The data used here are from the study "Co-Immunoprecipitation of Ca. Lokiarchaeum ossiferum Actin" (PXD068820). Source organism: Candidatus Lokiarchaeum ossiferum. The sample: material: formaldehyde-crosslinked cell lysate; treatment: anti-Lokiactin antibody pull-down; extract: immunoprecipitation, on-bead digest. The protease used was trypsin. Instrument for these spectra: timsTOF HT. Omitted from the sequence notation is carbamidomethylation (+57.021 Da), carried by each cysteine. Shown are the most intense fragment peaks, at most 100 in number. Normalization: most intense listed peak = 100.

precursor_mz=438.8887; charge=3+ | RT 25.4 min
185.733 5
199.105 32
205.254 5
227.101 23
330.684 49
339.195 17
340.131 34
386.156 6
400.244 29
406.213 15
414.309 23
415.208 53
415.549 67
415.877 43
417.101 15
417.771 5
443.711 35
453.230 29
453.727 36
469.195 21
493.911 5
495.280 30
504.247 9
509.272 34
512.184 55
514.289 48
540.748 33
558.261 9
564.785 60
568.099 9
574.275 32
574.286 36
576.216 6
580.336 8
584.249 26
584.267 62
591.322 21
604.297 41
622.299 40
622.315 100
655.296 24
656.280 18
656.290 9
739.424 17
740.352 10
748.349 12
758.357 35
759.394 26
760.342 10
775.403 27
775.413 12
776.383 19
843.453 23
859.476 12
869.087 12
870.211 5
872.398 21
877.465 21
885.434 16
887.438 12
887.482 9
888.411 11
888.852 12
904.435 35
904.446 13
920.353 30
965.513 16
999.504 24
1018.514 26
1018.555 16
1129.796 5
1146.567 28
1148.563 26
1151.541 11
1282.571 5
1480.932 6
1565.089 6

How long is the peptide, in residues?
11 residues in total.

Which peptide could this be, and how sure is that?
APEIEDERLDK - firm

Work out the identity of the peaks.
y5^2+ at 330.684; y6 +D at 775.403; y7 +E at 904.435; y8^2+ +I at 509.272; y9 +E at 1146.567; y10^2+ +P at 622.315; b6 at 655.296; y4-NH3 at 514.289; y6-NH3 at 758.357; y7-H2O^2+ at 443.711; y8-H2O at 999.504; y9-H2O^2+ at 564.785; b10-NH3 at 1151.541

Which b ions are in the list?
b6.